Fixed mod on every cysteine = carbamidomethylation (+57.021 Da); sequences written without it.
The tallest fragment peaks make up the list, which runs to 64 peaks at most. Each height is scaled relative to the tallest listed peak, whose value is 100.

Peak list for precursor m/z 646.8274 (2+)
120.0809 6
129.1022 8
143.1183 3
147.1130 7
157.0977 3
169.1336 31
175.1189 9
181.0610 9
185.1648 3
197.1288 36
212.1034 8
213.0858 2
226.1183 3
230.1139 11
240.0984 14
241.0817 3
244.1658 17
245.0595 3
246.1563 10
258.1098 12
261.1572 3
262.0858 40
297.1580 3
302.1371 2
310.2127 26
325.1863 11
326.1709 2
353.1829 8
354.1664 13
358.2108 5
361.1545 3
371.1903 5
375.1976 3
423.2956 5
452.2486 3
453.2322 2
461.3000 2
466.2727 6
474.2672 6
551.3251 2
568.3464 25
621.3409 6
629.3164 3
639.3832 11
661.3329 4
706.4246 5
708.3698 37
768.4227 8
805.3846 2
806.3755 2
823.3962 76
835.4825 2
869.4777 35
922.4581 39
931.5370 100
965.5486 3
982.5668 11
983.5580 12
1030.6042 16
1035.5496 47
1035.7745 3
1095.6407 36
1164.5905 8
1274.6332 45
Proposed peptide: QELVDSFVEAR 0.99
Modified residues: none
Elemental formula: C56H89N15O20
Theoretical neutral mass: 1291.6408 Da
Precursor mass error: -0.5 ppm
Intensity explained: 37%
Measured neutral mass: 1291.640 Da
Residues the ladder does not order: none
Assignments:
| m/z | ion |
|---|---|
| 120.0809 | Imm-F |
| 175.1189 | y1 |
| 230.1139 | a2 |
| 240.0984 | b2-H2O |
| 241.0817 | b2-NH3 |
| 246.1563 | y2 |
| 258.1098 | b2 |
| 302.1371 | int(VDS) |
| 353.1829 | b3-H2O |
| 354.1664 | b3-NH3 |
| 371.1903 | b3 |
| 375.1976 | y3 |
| 452.2486 | b4-H2O |
| 453.2322 | b4-NH3 |
| 474.2672 | y4 |
| 621.3409 | y5 |
| 708.3698 | y6 |
| 805.3846 | y7-H2O |
| 806.3755 | y7-NH3 |
| 823.3962 | y7 |
| 922.4581 | y8 |
| 1035.5496 | y9 |
| 1164.5905 | y10 |

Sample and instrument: The study's record names Spodoptera frugiperda and Trichoplusia ni. Digest: trypsin. Multiply charged fragments may be listed at their singly charged m/z, since the data were charge-deconvoluted.